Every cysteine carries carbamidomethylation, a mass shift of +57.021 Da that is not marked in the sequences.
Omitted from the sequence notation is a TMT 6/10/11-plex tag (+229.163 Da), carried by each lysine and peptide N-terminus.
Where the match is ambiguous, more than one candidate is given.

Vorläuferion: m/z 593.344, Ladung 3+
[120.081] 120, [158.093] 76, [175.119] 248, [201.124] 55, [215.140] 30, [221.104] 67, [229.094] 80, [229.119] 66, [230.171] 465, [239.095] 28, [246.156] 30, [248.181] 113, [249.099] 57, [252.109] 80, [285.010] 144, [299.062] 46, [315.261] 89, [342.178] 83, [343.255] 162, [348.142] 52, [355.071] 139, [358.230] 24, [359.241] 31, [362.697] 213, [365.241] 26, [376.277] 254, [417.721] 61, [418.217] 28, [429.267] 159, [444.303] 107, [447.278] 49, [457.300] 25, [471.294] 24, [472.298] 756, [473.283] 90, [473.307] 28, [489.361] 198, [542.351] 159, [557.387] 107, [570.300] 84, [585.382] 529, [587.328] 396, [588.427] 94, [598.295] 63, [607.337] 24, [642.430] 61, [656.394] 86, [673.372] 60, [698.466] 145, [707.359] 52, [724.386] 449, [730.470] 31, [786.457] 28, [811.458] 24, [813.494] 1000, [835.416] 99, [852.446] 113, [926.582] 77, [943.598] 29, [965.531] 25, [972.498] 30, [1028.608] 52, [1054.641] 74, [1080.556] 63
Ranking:
1. LEILDLQHNNLAR - very high
Theoretical neutral mass: 1777.0049 Da; Intensity explained: 71%; Bonds covered: 12 of 12; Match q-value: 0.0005; Species: Homo sapiens; Measured neutral mass: 1777.010 Da; Stretches of unproven order: none
Marked peaks: 175.119 (y1 +R); 246.156 (y2 +A); 359.241 (y3 +L); 473.283 (y4 +N); 587.328 (y5 +N); 724.386 (y6 +H); 362.697 (y6^2+); 852.446 (y7 +Q); 965.531 (y8 +L); 1080.556 (y9 +D); 343.255 (b1 +L); 472.298 (b2 +E); 585.382 (b3 +I); 698.466 (b4 +L); 813.494 (b5 +D); 926.582 (b6 +L); 1054.641 (b7 +Q); 158.093 (y1-NH3); 570.300 (y5-NH3); 707.359 (y6-NH3); 835.416 (y7-NH3); 418.217 (y7-NH3^2+); 315.261 (a1); 444.303 (a2); 557.387 (a3); 201.124 (LD-CO internal); 229.094 (NN internal); 229.119 (LD internal); 252.109 (HN internal); 342.178 (NNL internal); 230.171 (intact tag)

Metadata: The sample material stems from Homo sapiens. Experimental condition: material: lung tissue; clinical group: never-smoker lung adenocarcinoma without EGFR or ALK alteration; extract: tryptic peptides, high-pH reversed-phase fraction, global proteome; fraction: 8. The protease used was trypsin. Instrument: Q Exactive (fragmentation by HCD).